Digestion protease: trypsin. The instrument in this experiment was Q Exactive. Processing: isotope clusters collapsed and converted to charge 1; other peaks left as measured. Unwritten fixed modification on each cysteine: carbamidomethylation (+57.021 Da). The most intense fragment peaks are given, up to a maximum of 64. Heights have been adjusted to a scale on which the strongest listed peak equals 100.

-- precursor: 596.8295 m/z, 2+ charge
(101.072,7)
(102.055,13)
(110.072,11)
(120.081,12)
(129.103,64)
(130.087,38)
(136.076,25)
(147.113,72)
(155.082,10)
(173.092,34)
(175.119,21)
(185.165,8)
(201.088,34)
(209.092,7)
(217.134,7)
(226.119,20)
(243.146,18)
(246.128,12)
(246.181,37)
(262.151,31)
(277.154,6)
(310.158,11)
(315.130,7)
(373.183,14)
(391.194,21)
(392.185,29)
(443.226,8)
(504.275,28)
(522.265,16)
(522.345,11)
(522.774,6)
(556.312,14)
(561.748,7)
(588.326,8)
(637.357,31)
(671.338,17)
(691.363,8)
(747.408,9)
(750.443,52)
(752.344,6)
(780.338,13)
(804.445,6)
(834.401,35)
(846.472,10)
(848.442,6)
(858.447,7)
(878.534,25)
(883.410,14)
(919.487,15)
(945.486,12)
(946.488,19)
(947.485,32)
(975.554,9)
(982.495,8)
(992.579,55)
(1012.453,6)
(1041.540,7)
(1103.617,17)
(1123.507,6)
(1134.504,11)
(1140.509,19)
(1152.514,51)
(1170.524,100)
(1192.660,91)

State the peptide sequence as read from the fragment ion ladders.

Neutral mass 1191.644 Da (precursor m/z 596.8295, 2+).

The y series is read from the C-terminus and starts from water plus a proton (19.018):
y1 147.113: +128.095 = K
y2 246.181: +99.068 = V
y(n) 637.357: +391.176 = a gap, not read here
y(n) 750.443: +113.086 = L/I
y(n) 878.534: +128.091 = K
y(n) 992.579: +114.045 = N
Taking the last y ion from MH+ leaves 200.07 = perhaps A + E (order unknown)

b ladder as read from the N-terminus, with a proton (1.007) as the base:
b2 201.088: +200.081 = perhaps A + E (order unknown)
b3 315.130: +114.042 = N
b4 443.226: +128.096 = K
b5 556.312: +113.086 = L/I
b6 671.338: +115.026 = D
b7 834.401: +163.063 = Y
b8 947.485: +113.084 = L/I
MH+ less water exceeds the last b ion by 227.16, corresponding to perhaps A + R, or K + V (order unknown)

Combined: (200.081 Da)NKLDYLVK. These steps give only the mass of each gap. L = Leu or Ile.

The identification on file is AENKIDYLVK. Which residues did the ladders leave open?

- AE: calculated 200.080, observed 200.081
Its calculated mass is 1191.650 Da, and the precursor gives 1191.644.

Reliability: 99%
Peak annotations:
mz,ion
102.055,immonium E
129.103,y1-H2O
130.087,y1-NH3
136.076,immonium Y
147.113,y1
173.092,a2
201.088,b2
243.146,int(NK)
246.181,y2
277.154,int(YL)
315.130,b3
392.185,int(IDY)
443.226,b4
556.312,b5
588.326,p-NH3++
637.357,y5
671.338,b6
750.443,y6
834.401,b7
878.534,y7
919.487,a8
947.485,b8
975.554,y8-NH3
992.579,y8
1103.617,y9-H2O
1192.660,p